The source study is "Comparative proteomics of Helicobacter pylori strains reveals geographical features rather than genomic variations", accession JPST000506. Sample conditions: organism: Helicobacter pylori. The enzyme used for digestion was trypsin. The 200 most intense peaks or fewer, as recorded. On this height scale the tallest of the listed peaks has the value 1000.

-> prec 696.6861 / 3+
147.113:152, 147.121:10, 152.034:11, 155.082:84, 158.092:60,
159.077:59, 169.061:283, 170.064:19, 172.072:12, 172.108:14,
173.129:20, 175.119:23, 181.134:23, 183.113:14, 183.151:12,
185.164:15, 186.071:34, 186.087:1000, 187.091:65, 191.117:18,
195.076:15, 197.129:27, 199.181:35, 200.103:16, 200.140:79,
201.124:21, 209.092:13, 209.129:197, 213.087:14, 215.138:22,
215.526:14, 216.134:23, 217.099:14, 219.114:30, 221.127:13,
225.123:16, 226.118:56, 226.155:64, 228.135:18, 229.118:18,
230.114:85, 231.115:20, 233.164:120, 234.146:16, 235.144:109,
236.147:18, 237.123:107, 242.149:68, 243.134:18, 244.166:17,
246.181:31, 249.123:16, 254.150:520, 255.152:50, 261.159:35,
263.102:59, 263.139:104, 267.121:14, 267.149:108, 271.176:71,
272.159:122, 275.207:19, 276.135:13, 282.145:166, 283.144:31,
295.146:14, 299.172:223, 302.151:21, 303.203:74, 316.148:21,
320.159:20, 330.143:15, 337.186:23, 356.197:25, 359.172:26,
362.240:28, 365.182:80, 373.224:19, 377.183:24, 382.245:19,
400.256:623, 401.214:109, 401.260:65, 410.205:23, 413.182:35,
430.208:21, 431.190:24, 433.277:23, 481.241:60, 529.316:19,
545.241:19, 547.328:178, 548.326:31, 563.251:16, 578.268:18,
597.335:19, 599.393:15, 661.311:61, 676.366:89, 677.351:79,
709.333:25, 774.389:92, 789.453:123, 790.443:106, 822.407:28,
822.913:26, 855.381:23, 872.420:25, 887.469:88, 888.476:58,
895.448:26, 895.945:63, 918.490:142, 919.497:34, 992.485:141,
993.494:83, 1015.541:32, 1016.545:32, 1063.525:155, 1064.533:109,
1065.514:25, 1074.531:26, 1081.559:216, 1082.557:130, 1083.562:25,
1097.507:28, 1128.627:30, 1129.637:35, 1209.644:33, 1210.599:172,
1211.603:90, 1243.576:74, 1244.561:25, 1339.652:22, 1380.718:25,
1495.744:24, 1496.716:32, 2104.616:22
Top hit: ANIFFDGNKYELEFPGVK (99%)
Molecular formula: C99H142N22O28; Theoretical neutral mass: 2087.0364 Da; Share of listed intensity explained: 56%; Cleavages seen: 14 of 17; Precursor neutral mass: 2087.036 Da; Stretches of unproven order: A1-N2, G7-N8
Interpreted peaks: 147.113 [y1] | 155.082 [internal PG] | 158.092 [a2] | 169.061 [b2-NH3] | 170.064 [b2-NH3 13C] | 172.072 [internal GN] | 186.087 [b2] | 187.091 [b2 13C] | 200.140 [internal NI-CO] | 215.138 [internal EL-CO] | 225.123 [internal EL-H2O] | 228.135 [internal NI] | 233.164 [internal IF-CO] | 243.134 [internal EL] | 246.181 [y2] | 254.150 [internal PGV] | 255.152 [internal PGV 13C] | 261.159 [internal IF] | 263.102 [internal FD] | 267.149 [internal FF-CO] | 271.176 [a3] | 282.145 [b3-NH3] | 295.146 [internal FF] | 299.172 [b3] | 302.151 [internal FPG] | 303.203 [y3] | 382.245 [y4-H2O] | 400.256 [y4] | 401.260 [y4 13C] | 431.190 [internal EFPG] | 547.328 [y5] | 676.366 [y6] | 789.453 [y7] | 895.448 [y15^2] | 918.490 [y8] | 919.497 [y8 13C] | 1081.559 [y9] | 1082.557 [y9 13C] | 1083.562 [y9 13C2] | 1209.644 [y10] | 1380.718 [y12] | 1495.744 [y13]